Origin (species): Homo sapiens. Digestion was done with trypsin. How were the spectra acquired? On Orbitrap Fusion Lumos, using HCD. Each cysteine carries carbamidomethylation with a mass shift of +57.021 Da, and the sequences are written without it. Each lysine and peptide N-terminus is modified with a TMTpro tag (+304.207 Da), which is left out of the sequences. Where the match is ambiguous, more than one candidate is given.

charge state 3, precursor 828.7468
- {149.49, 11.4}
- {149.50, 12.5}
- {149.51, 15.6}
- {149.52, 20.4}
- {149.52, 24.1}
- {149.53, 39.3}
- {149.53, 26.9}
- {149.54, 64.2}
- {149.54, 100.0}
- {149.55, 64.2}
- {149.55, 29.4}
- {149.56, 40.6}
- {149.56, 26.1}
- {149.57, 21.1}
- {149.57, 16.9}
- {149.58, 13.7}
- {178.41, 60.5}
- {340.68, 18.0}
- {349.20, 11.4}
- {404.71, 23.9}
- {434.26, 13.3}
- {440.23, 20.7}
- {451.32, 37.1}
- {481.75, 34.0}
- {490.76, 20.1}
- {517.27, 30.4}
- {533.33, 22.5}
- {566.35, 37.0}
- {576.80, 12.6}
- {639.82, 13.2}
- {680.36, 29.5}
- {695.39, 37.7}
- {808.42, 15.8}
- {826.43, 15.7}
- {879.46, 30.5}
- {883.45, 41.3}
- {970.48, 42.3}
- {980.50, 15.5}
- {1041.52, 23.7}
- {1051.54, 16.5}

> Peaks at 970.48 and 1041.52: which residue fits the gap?
A gap of 71.04 fits alanine (A), residue mass 71.04.

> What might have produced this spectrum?
EVM[+15.9949]QATATSGFASGMEDK (very strong)

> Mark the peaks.
404.71 -> y_4-H2O++ | 434.26 -> b_1 | 451.32 -> y_1 | 533.33 -> b_2 | 566.35 -> y_2 | 680.36 -> b_3 | 695.39 -> y_3 | 808.42 -> b_4 | 826.43 -> y_4 | 879.46 -> b_5 | 883.45 -> y_5 | 970.48 -> y_6 | 980.50 -> b_6 | 1041.52 -> y_7 | 1051.54 -> b_7

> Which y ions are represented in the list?
y1, y2, y3, y4, y5, y6 and y7.

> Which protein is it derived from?
WW domain-containing adapter protein with coiled-coil (WAC, Q9BTA9), residues 190 to 207.